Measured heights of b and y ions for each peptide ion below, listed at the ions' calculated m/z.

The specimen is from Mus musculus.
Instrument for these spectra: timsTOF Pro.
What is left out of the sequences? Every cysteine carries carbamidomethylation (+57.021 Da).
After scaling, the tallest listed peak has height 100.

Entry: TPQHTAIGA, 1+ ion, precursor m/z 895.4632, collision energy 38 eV
464.225 Th / 67 (b4)
565.273 Th / 68 (b5)
636.310 Th / 54 (b6)
697.363 Th / 92 (y7)
749.394 Th / 100 (b7)
794.416 Th / 38 (y8)
806.416 Th / 33 (b8)

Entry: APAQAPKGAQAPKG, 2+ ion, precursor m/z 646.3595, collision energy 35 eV
368.193 Th / 62 (b4)
372.224 Th / 56 (y4)
439.230 Th / 27 (b5)
571.320 Th / 49 (y6)
628.341 Th / 100 (y7)
853.489 Th / 90 (y9)
920.495 Th / 29 (b10)
924.526 Th / 29 (y10)
991.532 Th / 49 (b11)
1052.585 Th / 25 (y11)

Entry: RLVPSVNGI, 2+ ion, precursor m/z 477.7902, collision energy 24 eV
303.166 Th / 69 (y3)
369.261 Th / 43 (b3)
553.346 Th / 100 (b5)
586.320 Th / 94 (y6)
652.414 Th / 66 (b6)
766.457 Th / 48 (b7)
823.478 Th / 42 (b8)

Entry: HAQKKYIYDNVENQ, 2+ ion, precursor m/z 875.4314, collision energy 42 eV
390.162 Th / 32 (y3)
489.230 Th / 51 (y4)
603.273 Th / 27 (y5)
718.300 Th / 29 (y6)
756.415 Th / 100 (b6)
869.499 Th / 79 (b7)
881.364 Th / 62 (y7)

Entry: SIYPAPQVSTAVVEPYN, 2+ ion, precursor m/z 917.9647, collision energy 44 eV
296.124 Th / 51 (y2)
364.187 Th / 67 (b3)
393.177 Th / 66 (y3)
461.239 Th / 55 (b4)
522.219 Th / 100 (y4)
532.277 Th / 73 (b5)
621.288 Th / 40 (y5)
720.356 Th / 67 (y6)
757.388 Th / 88 (b7)
791.393 Th / 33 (y7)
856.456 Th / 62 (b8)
979.473 Th / 41 (y9)
1044.536 Th / 12 (b10)

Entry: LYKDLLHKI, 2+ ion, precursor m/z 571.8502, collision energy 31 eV
397.256 Th / 42 (y3)
510.340 Th / 33 (y4)
520.277 Th / 39 (b4)
623.424 Th / 29 (y5)
633.361 Th / 51 (b5)
738.451 Th / 76 (y6)
746.445 Th / 23 (b6)
866.546 Th / 100 (y7)
883.504 Th / 32 (b7)
1011.599 Th / 5 (b8)
1029.609 Th / 22 (y8)

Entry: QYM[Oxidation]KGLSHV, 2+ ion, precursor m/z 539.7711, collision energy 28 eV
342.177 Th / 38 (y3)
439.165 Th / 28 (b3)
455.261 Th / 21 (y4)
512.283 Th / 100 (y5)
567.260 Th / 15 (b4)
624.281 Th / 16 (b5)
640.378 Th / 44 (y6)
737.365 Th / 19 (b6)
787.413 Th / 52 (y7)
824.397 Th / 16 (b7)
950.476 Th / 15 (y8)

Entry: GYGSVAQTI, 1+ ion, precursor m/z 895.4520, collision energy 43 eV
361.208 Th / 100 (y3)
365.146 Th / 66 (b4)
432.245 Th / 40 (y4)
464.214 Th / 47 (b5)
531.314 Th / 59 (y5)
535.251 Th / 62 (b6)
618.346 Th / 65 (y6)
663.310 Th / 63 (b7)
675.367 Th / 45 (y7)
764.357 Th / 48 (b8)

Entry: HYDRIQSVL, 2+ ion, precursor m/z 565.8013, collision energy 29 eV
301.130 Th / 71 (b2)
416.156 Th / 94 (b3)
446.261 Th / 72 (y4)
572.258 Th / 100 (b4)
685.342 Th / 99 (b5)
715.446 Th / 82 (y6)
813.400 Th / 81 (b6)
830.473 Th / 94 (y7)
900.432 Th / 64 (b7)
993.536 Th / 78 (y8)
999.501 Th / 74 (b8)

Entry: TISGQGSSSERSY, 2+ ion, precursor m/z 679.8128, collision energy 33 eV
302.171 Th / 100 (b3)
425.214 Th / 38 (y3)
631.305 Th / 59 (b7)
641.289 Th / 61 (y5)
728.321 Th / 63 (y6)
805.369 Th / 21 (b9)
815.353 Th / 34 (y7)
872.374 Th / 40 (y8)
934.411 Th / 47 (b10)
1057.454 Th / 24 (y10)

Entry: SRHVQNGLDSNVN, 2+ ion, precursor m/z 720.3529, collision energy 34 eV
381.199 Th / 23 (b3)
433.204 Th / 69 (y4)
480.268 Th / 79 (b4)
548.231 Th / 28 (y5)
608.326 Th / 100 (b5)
718.337 Th / 37 (y7)
722.369 Th / 34 (b6)
779.391 Th / 61 (b7)
832.380 Th / 26 (y8)
892.475 Th / 69 (b8)
960.438 Th / 44 (y9)
1007.502 Th / 34 (b9)
1059.506 Th / 76 (y10)
1094.534 Th / 74 (b10)